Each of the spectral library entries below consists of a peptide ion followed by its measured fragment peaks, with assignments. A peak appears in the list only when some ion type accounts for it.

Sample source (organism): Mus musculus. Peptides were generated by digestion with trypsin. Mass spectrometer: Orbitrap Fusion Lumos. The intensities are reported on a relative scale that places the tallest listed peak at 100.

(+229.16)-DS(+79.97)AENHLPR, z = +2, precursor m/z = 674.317
110.071 / 3 = H immonium
112.087 / 1 = R-NH3 immonium
175.119 / 3 = y1
230.170 / 13 = tag ion
254.161 / 1 = y2-H2O
255.145 / 4 = y2-NH3
272.171 / 9 = y2
345.197 / 8 = b1
385.256 / 3 = y3
414.218 / 6 = b2-H3PO4
433.203 / 3 = b6-H3PO4^2
482.191 / 2 = b6^2
522.314 / 2 = y4
614.297 / 2 = b4-H3PO4
625.328 / 100 = precursor-H3PO4^2
636.357 / 4 = y5
665.312 / 3 = precursor-H2O^2
665.804 / 3 = precursor-NH3^2
712.274 / 1 = b4
728.342 / 3 = b5-H3PO4
765.401 / 1 = y6
826.318 / 2 = b5
836.437 / 7 = y7
865.400 / 4 = b6-H3PO4
905.458 / 7 = y8-H3PO4
963.376 / 2 = b6
978.483 / 3 = b7-H3PO4
1076.456 / 1 = b7
Assignment confidence: near certain

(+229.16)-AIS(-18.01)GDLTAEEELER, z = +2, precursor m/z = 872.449
102.055 / 3 = E immonium
158.092 / 3 = y1-NH3
175.119 / 24 = y1
201.087 / 3 = internal AE
215.139 / 3 = internal LT
230.170 / 46 = tag ion
241.082 / 4 = internal EE-H2O
243.134 / 3 = internal EL
259.092 / 5 = internal EE
273.212 / 26 = a1
287.135 / 4 = y2-NH3
301.207 / 78 = b1
355.161 / 3 = internal IS(-18.01)GD
386.296 / 19 = a2
414.291 / 39 = b2
417.245 / 10 = y3
483.312 / 12 = b3
546.287 / 10 = y4
655.360 / 15 = b5
675.330 / 10 = y5
768.444 / 6 = b6
851.481 / 2 = b7-H2O
863.442 / 6 = precursor-H2O^2
869.491 / 9 = b7
875.407 / 3 = y7
940.528 / 6 = b8
976.455 / 3 = y8
1069.570 / 7 = b9
1089.540 / 34 = y9
1198.611 / 4 = b10
1261.588 / 10 = y11
1312.601 / 4 = y12-H2O
1327.656 / 8 = b11
1330.609 / 100 = y12
1440.744 / 3 = b12
1443.692 / 15 = y13
Assignment confidence: very likely

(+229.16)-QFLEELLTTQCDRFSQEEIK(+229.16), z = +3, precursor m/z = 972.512
120.080 / 14 = F immonium
230.170 / 100 = tag ion
259.092 / 5 = internal EE
330.234 / 29 = a1
358.228 / 74 = b1
376.275 / 55 = y1
477.302 / 14 = a2
489.359 / 27 = y2
505.297 / 44 = b2
590.386 / 7 = a3
618.381 / 20 = b3
618.406 / 9 = y3
633.356 / 40 = y8^2
747.425 / 52 = b4
848.470 / 5 = a5
875.505 / 7 = y5
876.466 / 58 = b5
907.450 / 7 = y13^2
907.952 / 12 = y13^2 13C
962.537 / 17 = y6
963.994 / 9 = y14^2
966.508 / 8 = precursor-H2O^3
966.841 / 37 = precursor-NH3^3
989.550 / 42 = b6
1020.535 / 10 = y15^2
1085.054 / 14 = b16^2
1085.556 / 22 = b16^2 13C
1102.633 / 20 = b7
1109.595 / 15 = y7
1149.573 / 16 = b17^2
1150.074 / 36 = b17^2 13C
1203.681 / 7 = b8
1206.114 / 9 = y18^2
1206.619 / 24 = y18^2 13C
1214.088 / 8 = b18^2
1265.703 / 7 = y8
1271.136 / 15 = y19-NH3^2
1279.649 / 16 = y19^2
1650.820 / 7 = b12
1813.889 / 5 = y13
Assignment confidence: near certain

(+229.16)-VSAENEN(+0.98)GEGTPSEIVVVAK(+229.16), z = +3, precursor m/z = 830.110
102.055 / 8 = E immonium
157.097 / 5 = internal PS-CO
159.076 / 5 = internal SA
167.081 / 12 = internal PS-H2O
171.149 / 6 = internal VV-CO
185.092 / 10 = internal PS
187.071 / 6 = internal GE
199.144 / 5 = internal VV
230.170 / 33 = tag ion
243.134 / 4 = internal EI
244.092 / 6 = internal EN
296.124 / 35 = internal PSE-H2O
301.244 / 4 = a1
302.098 / 5 = internal EN(+0.98)G
314.134 / 43 = internal PSE
329.239 / 12 = b1
330.166 / 4 = internal SEI
376.275 / 71 = y1
416.270 / 8 = b2
427.218 / 30 = internal PSEI
447.312 / 100 = y2
487.308 / 16 = b3
526.287 / 17 = internal PSEIV
546.381 / 89 = y3
616.350 / 30 = b4
625.355 / 8 = internal PSEIVV
645.449 / 90 = y4
730.393 / 22 = b5
744.518 / 54 = y5
857.602 / 17 = y6
859.435 / 31 = b6
974.462 / 37 = b7
986.644 / 4 = y7
1031.484 / 18 = b8
1073.675 / 4 = y8
1132.531 / 7 = a9
1142.513 / 4 = b9-H2O
1160.526 / 35 = b9
1170.729 / 26 = y9
1217.548 / 19 = b10
1290.600 / 13 = a11
1300.585 / 27 = b11-H2O
1318.594 / 64 = b11
1631.720 / 5 = b14
Assignment confidence: near certain

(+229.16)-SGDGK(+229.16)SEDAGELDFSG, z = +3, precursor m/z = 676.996
102.055 / 3 = E immonium
120.081 / 43 = F immonium
145.061 / 2 = y2-H2O
163.071 / 14 = y2
187.071 / 3 = internal DA
207.113 / 3 = internal FS-CO
229.118 / 5 = internal LD
230.170 / 13 = tag ion
235.108 / 12 = internal FS
263.102 / 2 = internal DF
292.129 / 2 = y3-H2O
310.140 / 2 = y3
317.203 / 1 = b1
350.135 / 2 = internal DFS
452.269 / 6 = b5^2
489.250 / 12 = b3
495.785 / 3 = b6^2
560.306 / 6 = b7^2
608.813 / 2 = b8-H2O^2
617.820 / 44 = b8^2
653.338 / 12 = b9^2
653.839 / 14 = b9^2 13C
672.844 / 1 = b10-H2O^2
681.849 / 22 = b10^2
737.366 / 4 = b11-H2O^2
746.370 / 53 = b11^2
746.872 / 57 = b11^2 13C
802.912 / 8 = b12^2
803.413 / 10 = b12^2 13C
851.418 / 3 = b13-H2O^2
851.921 / 6 = b13-H2O^2 13C
860.425 / 52 = b13^2
860.926 / 100 = b13^2 13C
Assignment confidence: near certain